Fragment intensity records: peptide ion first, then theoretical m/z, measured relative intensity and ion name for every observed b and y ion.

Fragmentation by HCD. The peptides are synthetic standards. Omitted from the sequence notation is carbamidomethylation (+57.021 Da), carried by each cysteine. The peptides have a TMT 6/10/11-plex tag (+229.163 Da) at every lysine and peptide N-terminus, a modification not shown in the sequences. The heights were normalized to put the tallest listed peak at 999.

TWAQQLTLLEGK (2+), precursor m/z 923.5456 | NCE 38
331.218 759 b1
376.276 310 y1
433.297 999 y2
517.297 529 b2
562.340 549 y3
588.334 559 b3
675.424 460 y4
716.393 529 b4
788.508 370 y5
844.451 669 b5
889.556 509 y6
957.536 300 b6
1002.640 350 y7
1058.583 340 b7
1130.698 190 y8
1171.667 190 b8
1258.757 120 y9
1284.751 140 b9
1329.794 140 y10
1413.794 80 b10
1515.873 110 y11

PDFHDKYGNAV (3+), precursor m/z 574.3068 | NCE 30
118.086 43 y1
189.123 106 y2
363.692 170 b4++
421.206 361 b5++
442.250 999 b2
523.251 43 y5
566.801 106 y8++
589.318 340 b3
599.835 361 b6++
640.335 298 y9++
681.366 128 b7++
709.877 149 b8++
726.377 43 b4
766.899 234 b9++
802.417 64 b10++
841.404 43 b5
880.509 106 y6
995.536 128 y7

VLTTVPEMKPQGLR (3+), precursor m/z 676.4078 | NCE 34
175.119 290 y1
288.203 30 y2
329.239 519 b1
345.224 50 y3
442.323 260 b2
464.301 50 y6++
529.821 480 y7++
543.370 210 b3
570.336 350 y5
642.868 999 y9++
644.418 509 b4
692.403 150 y10++
729.444 579 b9++
742.926 140 y11++
743.486 370 b5
793.450 330 y12++
841.999 90 b11++
849.992 609 y13++
870.510 90 b12++
927.052 190 b13++
969.582 140 b7
1058.634 60 y7
1187.677 40 y8
1284.730 440 y9
1383.798 30 y10
1484.846 20 y11

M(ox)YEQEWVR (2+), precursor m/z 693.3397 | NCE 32
175.119 999 y1
274.187 100 y2
377.206 190 b1
460.267 629 y3
540.269 70 b2
589.309 60 y4
669.312 210 b3
717.368 470 y5
797.370 120 b4
846.410 160 y6
926.413 619 b5
1009.474 500 y7
1112.492 210 b6
1211.560 140 b7

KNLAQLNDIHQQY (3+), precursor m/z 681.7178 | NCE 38
182.081 80 y1
294.218 20 b1++
310.140 10 y2
351.239 60 b2++
407.781 110 b3++
438.198 10 y3
443.300 140 b4++
507.329 270 b5++
563.871 100 b6++
575.257 30 y4
587.428 20 b1
620.893 90 b7++
678.406 999 b8++
701.471 20 b2
734.948 110 b9++
803.477 10 b10++
814.555 20 b3
885.592 20 b4
1013.651 20 b5
1355.805 30 b8

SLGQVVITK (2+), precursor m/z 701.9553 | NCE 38
317.202 849 b1
376.276 639 y1
430.286 490 b2
477.323 929 y2
487.308 400 b3
590.407 759 y3
615.366 999 b4
689.476 759 y4
714.435 959 b5
788.544 330 y5
813.503 819 b6
916.603 100 y6
926.587 340 b7
973.624 280 y7
1027.635 130 b8
1086.708 140 y8